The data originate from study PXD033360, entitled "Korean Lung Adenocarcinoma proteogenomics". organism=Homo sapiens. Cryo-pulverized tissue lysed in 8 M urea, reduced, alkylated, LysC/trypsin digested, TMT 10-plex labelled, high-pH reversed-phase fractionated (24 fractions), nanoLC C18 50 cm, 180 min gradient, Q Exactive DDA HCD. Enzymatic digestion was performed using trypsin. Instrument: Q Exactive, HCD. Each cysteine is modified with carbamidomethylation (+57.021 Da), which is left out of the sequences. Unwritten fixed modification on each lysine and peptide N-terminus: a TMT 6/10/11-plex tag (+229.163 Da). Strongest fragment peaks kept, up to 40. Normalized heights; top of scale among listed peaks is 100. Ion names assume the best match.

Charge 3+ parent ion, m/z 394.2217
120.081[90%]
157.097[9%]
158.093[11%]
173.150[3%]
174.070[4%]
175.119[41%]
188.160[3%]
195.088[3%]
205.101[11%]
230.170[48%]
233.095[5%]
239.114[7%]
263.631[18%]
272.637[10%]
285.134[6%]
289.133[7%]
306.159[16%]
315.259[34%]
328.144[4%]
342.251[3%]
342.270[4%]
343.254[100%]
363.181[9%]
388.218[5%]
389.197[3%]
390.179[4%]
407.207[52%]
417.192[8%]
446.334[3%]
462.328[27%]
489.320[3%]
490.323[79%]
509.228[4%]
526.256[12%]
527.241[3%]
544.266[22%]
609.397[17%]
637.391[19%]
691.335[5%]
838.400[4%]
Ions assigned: y1 at 175.119; y2 at 306.159; y3 at 407.207; y4 at 544.266; y4^2+ at 272.637; y5 at 691.335; y6 at 838.400; b1 at 343.254; b2 at 490.323; b3 at 637.391; y1-17 at 158.093; y2-17 at 289.133; y3-18 at 389.197; y3-17 at 390.179; y4-18 at 526.256; y4-17 at 527.241; y4-18^2+ at 263.631; a1 at 315.259; a2 at 462.328; a3 at 609.397; parent-18^3+ at 388.218; internal TM-28 at 205.101; internal TM at 233.095; internal HT at 239.114; internal FH at 285.134; F immonium at 120.081; intact tag at 230.170
ID: LFFHTMR 99%
Mods: only the fixed ones; Calculated monoisotopic mass: 1179.6426 Da; Matched intensity: 92%; Bonds covered: 6 of 6; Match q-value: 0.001; Protein's organism: Homo sapiens; Peptide ends: one end was not made by the enzyme; Order not shown by the fragments: none